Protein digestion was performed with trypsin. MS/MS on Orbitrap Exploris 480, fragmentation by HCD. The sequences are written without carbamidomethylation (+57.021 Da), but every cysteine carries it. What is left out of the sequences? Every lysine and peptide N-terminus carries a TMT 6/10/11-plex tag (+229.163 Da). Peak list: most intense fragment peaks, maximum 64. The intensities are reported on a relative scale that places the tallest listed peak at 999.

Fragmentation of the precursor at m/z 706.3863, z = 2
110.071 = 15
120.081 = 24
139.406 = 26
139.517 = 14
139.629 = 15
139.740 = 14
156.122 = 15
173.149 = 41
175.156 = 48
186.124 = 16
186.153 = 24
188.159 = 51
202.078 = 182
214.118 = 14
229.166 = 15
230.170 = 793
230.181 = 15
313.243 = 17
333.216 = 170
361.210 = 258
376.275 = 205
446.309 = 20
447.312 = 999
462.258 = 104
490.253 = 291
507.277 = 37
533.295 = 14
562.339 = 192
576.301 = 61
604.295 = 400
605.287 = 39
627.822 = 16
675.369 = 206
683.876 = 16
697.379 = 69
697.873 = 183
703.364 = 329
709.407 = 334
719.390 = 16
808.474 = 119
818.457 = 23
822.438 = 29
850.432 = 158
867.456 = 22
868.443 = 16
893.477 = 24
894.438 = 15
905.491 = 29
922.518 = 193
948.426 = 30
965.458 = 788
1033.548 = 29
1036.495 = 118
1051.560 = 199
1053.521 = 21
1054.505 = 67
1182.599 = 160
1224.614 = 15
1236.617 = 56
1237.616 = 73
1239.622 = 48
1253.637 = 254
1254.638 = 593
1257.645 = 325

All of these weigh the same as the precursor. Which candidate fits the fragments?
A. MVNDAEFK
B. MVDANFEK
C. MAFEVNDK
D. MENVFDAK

(D)
Totals of matched b and y ions: 4 for A, 4 for B, 4 for C and 14 for D.

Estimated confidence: 99%
Identified fragments:
mz,ion
120.081,immonium F
186.124,internal NV-CO
214.118,internal NV
230.170,whole tag
333.216,a1
361.210,b1
376.275,y1
447.312,y2
462.258,a2
490.253,b2
562.339,y3
576.301,a3
604.295,b3
675.369,a4
697.379,precursor-H2O^2
697.873,precursor-NH3^2
703.364,b4
709.407,y4
808.474,y5
822.438,a5
850.432,b5
905.491,y6-NH3
922.518,y6
948.426,b6-NH3
965.458,b6
1033.548,y7-H2O
1036.495,b7
1051.560,y7